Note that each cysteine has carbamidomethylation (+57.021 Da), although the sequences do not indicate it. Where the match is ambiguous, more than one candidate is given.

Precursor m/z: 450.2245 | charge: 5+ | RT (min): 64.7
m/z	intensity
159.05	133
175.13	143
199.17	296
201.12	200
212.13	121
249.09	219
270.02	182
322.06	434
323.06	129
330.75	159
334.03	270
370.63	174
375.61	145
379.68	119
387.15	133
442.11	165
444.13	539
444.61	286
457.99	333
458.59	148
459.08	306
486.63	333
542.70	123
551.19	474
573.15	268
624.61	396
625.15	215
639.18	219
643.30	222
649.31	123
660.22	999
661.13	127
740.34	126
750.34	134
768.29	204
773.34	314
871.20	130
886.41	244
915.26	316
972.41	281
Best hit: FETDREHFADLLLSNHFR
Certainty: 0.99
Elemental formula: C101H147N29O30; Error: -0.3 ppm; Cleavages seen: 9 of 17; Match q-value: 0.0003; Observed mass: 2246.086 Da; Stretches of unproven order: F1-R5, E6-H7, F8-D10, N15-H16
Explained peaks: 175.13 = y1, 322.06 = y2, 573.15 = y4, 660.22 = y5, 330.75 = y5^2+, 773.34 = y6, 387.15 = y6^2+, 886.41 = y7, 649.31 = b5, 915.26 = b7, 457.99 = b7^2+, 624.61 = b10^2+, 442.11 = y3-NH3, 249.09 = a2, 661.13 = y5 isotope

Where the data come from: Protease: trypsin. Fragmentation method: HCD. Fragment m/z values are accurate only to about 0.5.